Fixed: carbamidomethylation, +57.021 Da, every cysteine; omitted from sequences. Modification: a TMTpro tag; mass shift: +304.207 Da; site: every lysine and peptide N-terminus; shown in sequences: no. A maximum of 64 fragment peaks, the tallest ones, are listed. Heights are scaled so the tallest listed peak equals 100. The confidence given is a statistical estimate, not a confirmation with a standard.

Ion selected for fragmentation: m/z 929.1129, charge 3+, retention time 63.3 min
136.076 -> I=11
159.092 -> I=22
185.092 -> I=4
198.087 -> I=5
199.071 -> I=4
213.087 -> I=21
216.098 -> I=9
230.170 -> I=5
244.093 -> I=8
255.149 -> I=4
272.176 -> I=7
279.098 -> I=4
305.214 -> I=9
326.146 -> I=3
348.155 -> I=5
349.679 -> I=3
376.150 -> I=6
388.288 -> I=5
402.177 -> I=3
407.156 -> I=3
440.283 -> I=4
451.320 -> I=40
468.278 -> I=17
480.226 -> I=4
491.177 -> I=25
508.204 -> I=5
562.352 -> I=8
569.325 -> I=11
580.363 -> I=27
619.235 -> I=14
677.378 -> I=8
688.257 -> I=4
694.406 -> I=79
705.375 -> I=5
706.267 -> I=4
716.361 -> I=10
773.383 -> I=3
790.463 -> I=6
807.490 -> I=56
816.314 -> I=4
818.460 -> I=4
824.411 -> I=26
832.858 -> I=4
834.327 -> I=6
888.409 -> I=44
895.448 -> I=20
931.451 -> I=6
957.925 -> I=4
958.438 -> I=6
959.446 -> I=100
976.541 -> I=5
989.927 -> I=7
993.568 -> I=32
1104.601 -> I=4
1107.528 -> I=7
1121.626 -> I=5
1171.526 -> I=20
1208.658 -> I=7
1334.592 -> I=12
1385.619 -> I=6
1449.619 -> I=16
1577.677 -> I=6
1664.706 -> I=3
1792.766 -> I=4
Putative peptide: YTM[Oxidation]GDAPDYDQSQWLNEK
Confidence: very high
PTMs: oxidation on M3; Formula: C110[13C]14H183N25[15N]4O41S; Calculated monoisotopic mass: 2784.3198 Da; Mass error: -1.1 ppm; Share of listed intensity explained: 89%; Backbone bonds with an ion: 16 of 17; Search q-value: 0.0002; Protein: Glutathione S-transferase Mu 7 (Gstm7, Q80W21); Taxon: Mus musculus; Observed mass: 2784.317 Da
Peak labels: b6 at 959.446; y3 at 694.406; y4 at 807.490; b5 at 888.409; y1 at 451.320; y5 at 993.568; y2 at 580.363; b5-CH4SO at 824.411; PDYD internal at 491.177; W immonium at 159.092; PD internal at 213.087; b6-CH4SO at 895.448; b8 at 1171.526; b1 at 468.278; b10 at 1449.619; PDYDQ internal at 619.235; b9 at 1334.592; Y immonium at 136.076; b2 at 569.325; b3 at 716.361; QS internal at 216.098; whole tag at 305.214; y3-NH3 at 677.378; DQ internal at 244.093; y2-H2O at 562.352; b8-CH4SO at 1107.528; y7 at 1208.658; PDY internal at 376.150; a6 at 931.451; b10-CH4SO at 1385.619; y4-NH3 at 790.463; b11 at 1577.677; y6 at 1121.626; y5-NH3 at 976.541; QS-H2O internal at 198.087; a1 at 440.283; y6-NH3 at 1104.601; b13 at 1792.766; PDYDQS internal at 706.267; PD-CO internal at 185.092; DY internal at 279.098; YDQ internal at 407.156; b4 at 773.383; b12 at 1664.706; SQW internal at 402.177

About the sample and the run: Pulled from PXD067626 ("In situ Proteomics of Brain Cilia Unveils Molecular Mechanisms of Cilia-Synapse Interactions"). The sample is from Mus musculus. Sample details: extract: streptavidin-enriched biotinylated proteins; fraction: fraction 5. Enzymatic digestion was performed using trypsin. Dissociation method: HCD.